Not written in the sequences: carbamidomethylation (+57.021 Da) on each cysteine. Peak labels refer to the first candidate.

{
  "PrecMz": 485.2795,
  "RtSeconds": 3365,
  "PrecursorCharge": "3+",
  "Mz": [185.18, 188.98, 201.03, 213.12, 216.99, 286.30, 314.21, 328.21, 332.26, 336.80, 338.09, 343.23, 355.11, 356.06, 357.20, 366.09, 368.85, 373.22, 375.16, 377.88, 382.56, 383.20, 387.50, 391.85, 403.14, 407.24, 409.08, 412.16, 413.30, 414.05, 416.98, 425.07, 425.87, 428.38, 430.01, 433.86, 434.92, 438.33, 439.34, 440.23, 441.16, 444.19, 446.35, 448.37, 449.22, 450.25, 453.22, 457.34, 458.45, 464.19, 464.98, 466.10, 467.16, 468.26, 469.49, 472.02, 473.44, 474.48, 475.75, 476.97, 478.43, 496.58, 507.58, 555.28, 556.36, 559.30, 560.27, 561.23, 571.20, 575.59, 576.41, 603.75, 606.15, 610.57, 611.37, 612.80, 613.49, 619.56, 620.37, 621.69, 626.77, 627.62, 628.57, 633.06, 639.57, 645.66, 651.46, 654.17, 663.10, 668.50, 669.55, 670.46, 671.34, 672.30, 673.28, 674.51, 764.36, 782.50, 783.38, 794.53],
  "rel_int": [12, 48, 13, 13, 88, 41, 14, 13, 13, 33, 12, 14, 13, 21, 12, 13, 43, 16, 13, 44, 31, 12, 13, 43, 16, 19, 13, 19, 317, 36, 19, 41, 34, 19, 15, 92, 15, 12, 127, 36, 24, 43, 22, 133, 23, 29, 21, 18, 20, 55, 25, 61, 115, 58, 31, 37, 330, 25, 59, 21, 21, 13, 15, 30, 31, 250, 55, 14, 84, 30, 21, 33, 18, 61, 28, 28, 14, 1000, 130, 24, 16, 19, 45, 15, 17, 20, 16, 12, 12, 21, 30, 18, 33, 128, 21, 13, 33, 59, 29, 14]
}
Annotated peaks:
ion	m/z
y4	444.19
y5	559.30
y6	672.30
y8²⁺	450.25
y10²⁺	571.20
y11²⁺	619.56
y11³⁺	413.30
b2	216.99
b5	555.28
b8²⁺	448.37
b7-H2O	764.36
b8-H2O²⁺	439.34
a2	188.98
y5 iso1	560.27
y6 iso1	673.28
Likeliest peptide: DTPIKNLLDTPVK (99%)
Mods: none | Precursor error: -1.5 ppm | Cleavages seen: 6 of 12 | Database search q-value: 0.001 | Protein: Methylcytosine dioxygenase TET2 (TET2, Q6N021) | Protein's organism: Homo sapiens | Observed mass: 1452.817 Da | Residues whose order the peaks leave open: D1-T2, I4-K5, N6-L7, T10-K13

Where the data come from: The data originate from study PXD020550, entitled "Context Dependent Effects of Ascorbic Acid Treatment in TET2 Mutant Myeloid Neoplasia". The analysed material came from Homo sapiens. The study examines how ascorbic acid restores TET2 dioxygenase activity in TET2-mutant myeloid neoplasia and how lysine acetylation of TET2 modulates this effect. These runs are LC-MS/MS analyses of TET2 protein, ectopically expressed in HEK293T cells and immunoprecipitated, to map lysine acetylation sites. Proteins were cut into peptides with trypsin. Recorded with CID fragmentation (instrument: LTQ Orbitrap Elite). The fragment scans are low resolution (about ±0.5 m/z).